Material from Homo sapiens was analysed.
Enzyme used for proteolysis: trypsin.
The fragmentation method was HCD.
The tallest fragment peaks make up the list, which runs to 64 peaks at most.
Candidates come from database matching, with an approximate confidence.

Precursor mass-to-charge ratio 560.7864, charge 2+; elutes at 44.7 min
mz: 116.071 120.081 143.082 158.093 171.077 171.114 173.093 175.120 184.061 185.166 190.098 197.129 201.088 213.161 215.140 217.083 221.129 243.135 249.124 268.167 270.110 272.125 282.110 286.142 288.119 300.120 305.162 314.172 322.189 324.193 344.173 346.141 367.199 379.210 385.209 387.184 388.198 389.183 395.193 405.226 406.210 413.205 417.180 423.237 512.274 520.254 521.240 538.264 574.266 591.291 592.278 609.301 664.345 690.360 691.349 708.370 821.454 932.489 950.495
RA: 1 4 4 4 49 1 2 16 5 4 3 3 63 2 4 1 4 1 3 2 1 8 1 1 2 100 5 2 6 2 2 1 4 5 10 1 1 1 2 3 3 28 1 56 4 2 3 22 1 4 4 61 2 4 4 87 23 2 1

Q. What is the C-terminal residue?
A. R (arginine).

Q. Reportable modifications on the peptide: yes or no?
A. Yes, namely acetylation on the N-terminus.

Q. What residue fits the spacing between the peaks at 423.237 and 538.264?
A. The spacing of 115.027 matches aspartate (D), whose residue mass is 115.027.

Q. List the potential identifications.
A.
* [Acetyl]-GAEIVADTFR - 99%

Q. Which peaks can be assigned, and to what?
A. y1+ 175.120, y2+ 322.189, y3+ 423.237, y4+ 538.264, y5+ 609.301, y6+ 708.370, y7+ 821.454, y8+ 950.495, b2+ 171.077, b3+ 300.120, b4+ 413.205, b5+ 512.274, y1-NH3+ 158.093, y2-NH3+ 305.162, y3-H2O+ 405.226, y3-NH3+ 406.210, y4-H2O+ 520.254, y4-NH3+ 521.240, y5-H2O+ 591.291, y5-NH3+ 592.278, y6-H2O+ 690.360, y6-NH3+ 691.349, y8-H2O+ 932.489, b3-H2O+ 282.110, b4-H2O+ 395.193, a2+ 143.082, a3+ 272.125, a4+ 385.209, int VA 171.114, int AE-CO 173.093, int IV-CO 185.166, int AE 201.088, int IV 213.161, int EI-CO 215.140, int DT 217.083, int TF-CO 221.129, int EI 243.135, int TF 249.124, int ADT-H2O 270.110, int VAD 286.142, int ADT 288.119, int AEI 314.172, immonium F 120.081

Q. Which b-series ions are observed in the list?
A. b2, b3, b4 and b5.

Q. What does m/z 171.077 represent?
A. m/z 171.077 is b2+: the first 2 residues (GA), charge 1+.

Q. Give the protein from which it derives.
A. Putative hydrolase DDAH2 (DDAH2, O95865), residues 148 to 157.